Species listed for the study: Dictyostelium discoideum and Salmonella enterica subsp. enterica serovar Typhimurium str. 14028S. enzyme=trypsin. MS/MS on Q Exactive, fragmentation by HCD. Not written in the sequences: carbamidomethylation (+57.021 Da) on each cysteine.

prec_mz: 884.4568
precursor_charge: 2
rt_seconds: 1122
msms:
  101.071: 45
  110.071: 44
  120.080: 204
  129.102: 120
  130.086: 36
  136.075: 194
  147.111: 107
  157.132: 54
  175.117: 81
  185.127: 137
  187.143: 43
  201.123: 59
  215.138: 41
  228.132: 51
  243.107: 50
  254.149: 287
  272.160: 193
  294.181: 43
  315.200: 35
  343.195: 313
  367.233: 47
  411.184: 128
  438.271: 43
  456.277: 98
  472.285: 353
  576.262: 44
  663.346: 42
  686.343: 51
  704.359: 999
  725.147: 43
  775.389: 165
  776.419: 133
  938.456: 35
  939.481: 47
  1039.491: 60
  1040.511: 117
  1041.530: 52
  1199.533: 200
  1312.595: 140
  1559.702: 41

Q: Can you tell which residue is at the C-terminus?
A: K = lysine.

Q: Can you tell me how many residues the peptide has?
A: Number of residues: 16.

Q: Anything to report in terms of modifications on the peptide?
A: Nope.

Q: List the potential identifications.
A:
* ASLAILCTYAPPTDFK (99%)

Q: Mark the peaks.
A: imm. F at 120.08, y1-H2O+ at 129.10, y1-NH3+ at 130.09, imm. Y at 136.08, y1+ at 147.11, int(LA-CO) at 157.13, int(LA) at 185.13, int(SL) at 201.12, b3-H2O+ at 254.15, b3+ at 272.16, y2+ at 294.18, a4+ at 315.20, b4+ at 343.20, int(PPTD) at 411.18, b5-H2O+ at 438.27, b5+ at 456.28, y6-H2O+ at 686.34, y6+ at 704.36, y7+ at 775.39, y8+ at 938.46, y9+ at 1039.49, y10+ at 1199.53, y11+ at 1312.60

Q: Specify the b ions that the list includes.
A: b3, b4 and b5.

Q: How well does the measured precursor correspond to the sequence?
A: Calculated m/z 884.4529 implies an error of +4.4 ppm.